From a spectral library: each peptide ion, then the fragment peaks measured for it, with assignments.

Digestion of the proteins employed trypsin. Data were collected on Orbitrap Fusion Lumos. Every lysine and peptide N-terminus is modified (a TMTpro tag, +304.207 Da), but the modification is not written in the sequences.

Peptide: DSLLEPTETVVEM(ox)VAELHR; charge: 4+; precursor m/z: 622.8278
620.354 = 1000 (b3)
226.825 = 986
507.271 = 431 (b2)
733.438 = 415 (b4)
625.338 = 341 (y5)
862.482 = 268 (b5)
936.483 = 240 (y8-CH4SO)
592.361 = 206 (a3)
724.404 = 193 (y6)
554.301 = 183 (y4)
420.238 = 143 (b1)
312.176 = 141 (y2)
226.809 = 138
1035.552 = 129 (y9-CH4SO)
1235.661 = 125 (y11-CH4SO)
1000.479 = 122 (y8)
1100.552 = 121
528.266 = 118 (internal PTETV)
548.368 = 116
425.259 = 115 (y3)
745.337 = 114
871.442 = 108 (y7)
602.345 = 106 (b3-H2O)
277.083 = 102 (internal EM(ox))
510.255 = 92
1541.008 = 88
411.187 = 88
738.370 = 85
733.368 = 83
836.022 = 81
1071.596 = 80
1404.599 = 79
1634.661 = 79
199.107 = 78 (internal PT)
489.259 = 78 (b2-H2O)
1099.554 = 77 (y9)
231.097 = 75 (internal TE)
243.133 = 72 (internal LE)
175.118 = 71 (y1)
807.443 = 71 (y7-CH4SO)
879.297 = 67
178.920 = 67
387.208 = 67
185.383 = 65
429.196 = 64 (internal PTET)
225.268 = 64
315.070 = 61
218.128 = 61
310.140 = 60
177.516 = 57
Estimated confidence: secure, 99%

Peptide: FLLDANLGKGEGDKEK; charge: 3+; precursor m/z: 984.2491
226.813 = 1000
226.830 = 926
1395.305 = 766
2982.323 = 757
793.475 = 495 (b4)
978.566 = 463
1079.634 = 408 (y12++)
565.365 = 382 (b2)
452.281 = 380 (b1)
1012.671 = 342 (y3)
305.214 = 315 (cleaved tag)
978.248 = 292 (prec-H2O+++)
2947.519 = 289
1387.790 = 247
230.169 = 233
902.036 = 221 (y8++)
506.834 = 214 (y3++)
451.320 = 211 (y1)
1137.647 = 206
1091.633 = 194 (b7)
864.513 = 192 (b5)
1155.785 = 192
1323.799 = 189
2458.937 = 180
2777.832 = 170
678.448 = 166 (b3)
305.376 = 165
930.564 = 163
243.457 = 158
522.275 = 152
460.184 = 149
1046.453 = 148
272.172 = 145
659.452 = 143
568.079 = 141
549.704 = 141
341.367 = 138
252.818 = 136
1048.889 = 134
Estimated confidence: secure, 99%

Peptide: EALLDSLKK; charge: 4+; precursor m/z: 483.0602
618.376 = 1000 (b3)
505.293 = 942 (b2)
442.313 = 600 (y2++)
599.884 = 511 (y5++)
451.319 = 356 (y1)
542.371 = 338 (y4++)
434.256 = 312 (b1)
388.287 = 147
305.213 = 143 (cleaved tag)
498.855 = 138 (y3++)
590.382 = 131 (a3)
477.298 = 91 (a2)
656.426 = 83 (y6++)
1040.637 = 80
846.486 = 79 (b5)
725.496 = 78
731.458 = 73 (b4)
230.169 = 70
226.813 = 67
617.373 = 65
504.289 = 64
229.118 = 62 (internal LD)
226.830 = 62
1043.635 = 60
933.521 = 57 (b6)
461.303 = 55
441.811 = 50
915.506 = 49 (b6-H2O)
926.611 = 48
928.612 = 47
728.503 = 47
724.485 = 45
298.139 = 43 (internal LDS-H2O)
925.609 = 42
599.383 = 40
1037.626 = 38
173.128 = 36 (internal SL-CO)
1039.633 = 35
748.451 = 32 (internal DSLK)
647.422 = 32 (y6-H2O++)
722.487 = 27
1023.627 = 23
924.601 = 23
633.424 = 21 (internal SLK)
923.599 = 21
839.584 = 21
1154.728 = 21
270.144 = 21
201.123 = 20 (internal SL)
1153.720 = 20
841.588 = 19
1022.624 = 17
316.148 = 15 (internal LDS)
233.179 = 14
203.066 = 13 (internal DS)
654.457 = 13
838.576 = 12
1156.728 = 12
342.201 = 12 (internal LLD)
1150.710 = 11
366.232 = 10
Estimated confidence: secure, 99%

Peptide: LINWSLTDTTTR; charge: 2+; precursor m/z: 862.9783
226.825 = 1000
478.262 = 744 (y4)
1563.812 = 731
1569.830 = 545
418.298 = 493 (b1)
1566.818 = 483
1565.813 = 430
1307.650 = 279 (y11)
1194.572 = 269 (y10)
645.423 = 250 (b3)
531.383 = 237 (b2)
305.215 = 169 (cleaved tag)
854.466 = 146 (prec-NH3++)
390.303 = 144 (a1)
1080.528 = 142 (y9)
894.450 = 141 (y8)
226.810 = 139
853.975 = 129 (prec-H2O++)
831.505 = 127 (b4)
1247.690 = 126 (b8)
451.319 = 122
918.535 = 102 (b5)
1546.791 = 98
1552.794 = 90
1492.770 = 82
745.596 = 80
230.170 = 77
233.179 = 74
803.509 = 73 (a4)
752.470 = 65
840.963 = 64
694.332 = 62 (y6)
1380.835 = 62
1420.737 = 60
1669.993 = 57
1155.855 = 56
1495.783 = 56
323.224 = 55
243.458 = 54
377.213 = 54 (y3)
580.359 = 52
232.176 = 49
576.262 = 49 (y5-NH3)
304.211 = 49
771.466 = 48
538.741 = 48
593.286 = 47 (y5)
536.870 = 45
440.209 = 40
Estimated confidence: secure, 99%